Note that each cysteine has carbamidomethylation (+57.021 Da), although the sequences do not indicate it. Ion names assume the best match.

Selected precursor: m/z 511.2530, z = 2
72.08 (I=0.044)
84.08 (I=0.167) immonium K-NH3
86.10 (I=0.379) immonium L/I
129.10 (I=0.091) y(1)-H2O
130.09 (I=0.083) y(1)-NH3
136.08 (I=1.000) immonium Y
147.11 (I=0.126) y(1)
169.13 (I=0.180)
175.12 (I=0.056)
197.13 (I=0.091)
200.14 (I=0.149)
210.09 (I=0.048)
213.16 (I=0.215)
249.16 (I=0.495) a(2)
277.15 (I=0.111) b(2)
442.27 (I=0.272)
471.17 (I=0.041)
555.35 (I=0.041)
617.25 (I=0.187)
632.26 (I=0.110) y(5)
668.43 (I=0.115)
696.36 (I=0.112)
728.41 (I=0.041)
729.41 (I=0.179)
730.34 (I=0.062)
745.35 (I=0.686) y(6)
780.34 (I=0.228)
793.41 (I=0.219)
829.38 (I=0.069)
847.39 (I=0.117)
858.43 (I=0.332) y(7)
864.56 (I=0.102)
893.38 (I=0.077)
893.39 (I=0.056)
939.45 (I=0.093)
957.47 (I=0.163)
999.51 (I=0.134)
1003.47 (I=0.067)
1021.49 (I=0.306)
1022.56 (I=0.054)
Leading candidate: YLLENGYK with a sodium ion in place of a proton (+21.982 Da); the site is not settled
ID confidence: 0.90
Not ruled out: none
From protein: ABC uptake transporter, substrate-binding protein (NVIE_024150, A0A060HND3) | Position in protein: 176-183 | Taxon: Nitrososphaera viennensis

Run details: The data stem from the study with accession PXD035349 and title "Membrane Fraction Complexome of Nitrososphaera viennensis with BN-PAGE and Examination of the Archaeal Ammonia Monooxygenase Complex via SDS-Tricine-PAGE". Sample species: Nitrososphaera viennensis EN76. Recorded for this sample: strain: EN76; material: membrane fraction; medium: freshwater medium with ammonium chloride and pyruvate; setting: continuous bioreactor culture; extract: n-dodecyl-beta-D-maltoside solubilised membrane proteins, gel bands. The proteins underwent trypsin digestion. Acquisition was done on Q Exactive HF. Fragment m/z values are singly charged equivalents where a charge could be assigned, and as recorded otherwise.